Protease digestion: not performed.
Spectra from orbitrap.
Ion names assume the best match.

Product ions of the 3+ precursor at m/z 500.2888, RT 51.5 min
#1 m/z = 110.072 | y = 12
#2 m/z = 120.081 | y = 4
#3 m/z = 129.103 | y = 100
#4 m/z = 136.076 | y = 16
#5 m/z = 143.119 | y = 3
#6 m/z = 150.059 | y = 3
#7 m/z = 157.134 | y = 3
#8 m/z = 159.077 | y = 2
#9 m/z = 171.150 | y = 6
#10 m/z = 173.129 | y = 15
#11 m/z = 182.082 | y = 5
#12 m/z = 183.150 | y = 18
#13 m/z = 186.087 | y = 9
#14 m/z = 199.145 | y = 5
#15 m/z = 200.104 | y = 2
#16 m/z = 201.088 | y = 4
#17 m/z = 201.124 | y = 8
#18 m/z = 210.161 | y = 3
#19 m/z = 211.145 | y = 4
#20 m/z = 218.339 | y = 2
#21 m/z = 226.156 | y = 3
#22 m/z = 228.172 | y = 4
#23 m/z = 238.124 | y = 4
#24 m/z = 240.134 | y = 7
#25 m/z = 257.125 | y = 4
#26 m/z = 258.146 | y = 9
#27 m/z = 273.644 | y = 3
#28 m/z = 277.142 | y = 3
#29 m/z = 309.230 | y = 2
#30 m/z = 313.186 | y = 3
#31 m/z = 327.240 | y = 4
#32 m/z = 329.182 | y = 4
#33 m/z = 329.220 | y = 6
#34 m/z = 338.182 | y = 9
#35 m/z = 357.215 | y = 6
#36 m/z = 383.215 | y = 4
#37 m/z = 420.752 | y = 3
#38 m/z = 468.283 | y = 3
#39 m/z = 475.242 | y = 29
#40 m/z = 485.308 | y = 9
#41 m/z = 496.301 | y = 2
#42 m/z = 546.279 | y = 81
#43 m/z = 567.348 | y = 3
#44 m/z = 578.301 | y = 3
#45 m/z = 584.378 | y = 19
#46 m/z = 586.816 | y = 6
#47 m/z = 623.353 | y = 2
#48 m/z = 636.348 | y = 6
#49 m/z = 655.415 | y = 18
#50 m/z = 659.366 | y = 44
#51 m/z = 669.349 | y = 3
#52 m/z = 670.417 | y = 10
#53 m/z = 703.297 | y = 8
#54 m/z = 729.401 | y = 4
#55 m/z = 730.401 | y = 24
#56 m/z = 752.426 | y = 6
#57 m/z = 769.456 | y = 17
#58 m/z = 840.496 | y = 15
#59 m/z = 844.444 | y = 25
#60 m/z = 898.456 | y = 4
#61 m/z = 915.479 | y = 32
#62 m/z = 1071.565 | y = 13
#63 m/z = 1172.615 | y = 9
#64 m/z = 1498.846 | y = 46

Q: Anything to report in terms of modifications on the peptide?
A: No modifications to list.

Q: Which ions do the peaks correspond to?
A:
y1 +Y	182.082
y2 +R	338.182
y3 +H	475.242
y3(2+)	238.124
y4 +A	546.279
y4(2+)	273.644
y5 +L	659.366
y6 +A	730.401
y7 +N	844.444
y8 +A	915.479
y10 +GV	1071.565
y11 +T	1172.615
y11(2+)	586.816
y12(2+) +V	636.348
b2 +KV	228.172
b3 +V	327.240
b5 +TG	485.308
b6 +V	584.378
b7 +A	655.415
b8 +N	769.456
b9 +A	840.496
b9(2+)	420.752
y8-NH3	898.456
y11-NH3(2+)	578.301
b2-H2O	210.161
b2-NH3	211.145
b3-H2O	309.230
b5-NH3	468.283
b6-NH3	567.348
b8-NH3	752.426
prec	1498.846
internal TG	159.077
internal VV-CO	171.150
internal VT-CO	173.129
internal AN	186.087
internal VV	199.145
internal VT	201.124
internal VTG-H2O	240.134
internal ANA	257.125
internal VTG	258.146
internal TGVA	329.182
internal VVTG	357.215
immonium H	110.072
immonium Y	136.076

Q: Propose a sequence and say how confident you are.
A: {"KVVTGVANALAHRY": "very strong"}

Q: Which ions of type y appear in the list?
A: y1, y2, y3, y4, y5, y6, y7, y8, y10, y11 and y12.

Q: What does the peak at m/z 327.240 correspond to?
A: m/z 327.240 corresponds to b3, i.e. the first 3 residues (KVV), charge 1+.

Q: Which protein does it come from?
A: Hemoglobin fetal subunit beta (P02081, Bos taurus), residues 131 to 144.